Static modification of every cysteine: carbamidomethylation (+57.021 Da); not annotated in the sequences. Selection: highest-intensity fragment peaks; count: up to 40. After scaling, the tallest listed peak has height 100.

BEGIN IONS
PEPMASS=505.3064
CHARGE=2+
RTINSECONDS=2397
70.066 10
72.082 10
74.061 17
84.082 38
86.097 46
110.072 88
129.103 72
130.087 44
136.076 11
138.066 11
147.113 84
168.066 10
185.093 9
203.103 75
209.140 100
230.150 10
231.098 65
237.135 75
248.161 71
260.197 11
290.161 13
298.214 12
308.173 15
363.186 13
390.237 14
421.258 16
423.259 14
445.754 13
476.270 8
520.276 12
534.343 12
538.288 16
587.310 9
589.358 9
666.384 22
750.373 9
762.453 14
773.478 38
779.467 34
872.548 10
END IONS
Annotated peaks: [(147.113, "y1+ +K"), (248.161, "y2+ +T"), (363.186, "y3+ +D"), (476.270, "y4+ +L"), (589.358, "y5+ +L"), (773.478, "y7+ +AI"), (872.548, "y8+ +V"), (237.135, "b2+ +HV"), (308.173, "b3+ +A"), (421.258, "b4+ +I"), (534.343, "b5+ +L"), (762.453, "b7+ +LD"), (129.103, "y1-H2O+"), (130.087, "y1-NH3+"), (230.150, "y2-H2O+"), (290.161, "b3-H2O+"), (209.140, "a2+"), (298.214, "internal AIL"), (72.082, "imm V"), (74.061, "imm T"), (84.082, "imm K-NH3"), (86.097, "imm L/I"), (110.072, "imm H")]
Peptide call: HVAILLDTK [0.99]
Modified residues: none
Chemical formula: C46H80N12O13
Calculated mass: 1008.5968 Da
Precursor mass error: +1.5 ppm
Explained intensity: 70%
Bond coverage: 8 of 8
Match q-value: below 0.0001
From protein: Pyruvate kinase (Esi_0349_0012, D7FYR2)
Location: 83-91
Order taken from the database: none
Probable second peptide in the scan: TELKDYLK (2+), giving b2+ 231.098, y2+ 260.197, y3+ 423.259, y4+ 538.288, y5+ 666.384, b6+ 750.373, y6+ 779.467

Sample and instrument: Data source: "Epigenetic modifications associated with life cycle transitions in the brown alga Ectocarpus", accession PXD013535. The sample was prepared from Ectocarpus siliculosus. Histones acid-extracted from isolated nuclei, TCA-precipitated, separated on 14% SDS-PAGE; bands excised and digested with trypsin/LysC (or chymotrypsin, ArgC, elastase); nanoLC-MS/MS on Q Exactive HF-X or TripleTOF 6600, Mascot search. Sample details: strain: Ec32; material: histones from isolated nuclei; extract: acid-extracted histones, SDS-PAGE gel band, protease digest. Digestion of the proteins employed trypsin. Mass spectrometer: Q Exactive HF-X. Fragmentation method: HCD.